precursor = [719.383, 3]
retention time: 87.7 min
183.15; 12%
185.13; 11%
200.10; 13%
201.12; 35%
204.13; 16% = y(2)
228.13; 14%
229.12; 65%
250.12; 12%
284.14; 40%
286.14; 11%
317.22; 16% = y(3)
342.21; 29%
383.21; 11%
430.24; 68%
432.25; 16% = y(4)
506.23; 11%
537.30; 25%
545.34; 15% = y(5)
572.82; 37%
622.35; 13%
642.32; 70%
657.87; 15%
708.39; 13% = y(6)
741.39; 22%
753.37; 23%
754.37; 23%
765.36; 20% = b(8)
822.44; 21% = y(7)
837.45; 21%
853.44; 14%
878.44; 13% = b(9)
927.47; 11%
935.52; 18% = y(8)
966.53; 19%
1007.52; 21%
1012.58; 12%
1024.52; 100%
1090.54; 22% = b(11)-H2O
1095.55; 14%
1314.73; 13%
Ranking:
1. GAQVSHGQLETILNYIDIGK, 90%
Molecular formula: C95H154N26O31
Theoretical neutral mass: 2155.1273 Da
Share of listed intensity explained: 18%
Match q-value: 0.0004
Measured neutral mass: 2155.127 Da
Peptide ends: one end was not made by the enzyme
Residues the ladder does not order: G1-Q8, E10-I12, G19-K20

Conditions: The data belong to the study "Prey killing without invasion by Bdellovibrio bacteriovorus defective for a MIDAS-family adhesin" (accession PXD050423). Proteins were subjected to digestion with trypsin. Instrument and fragmentation method: Q Exactive, HCD.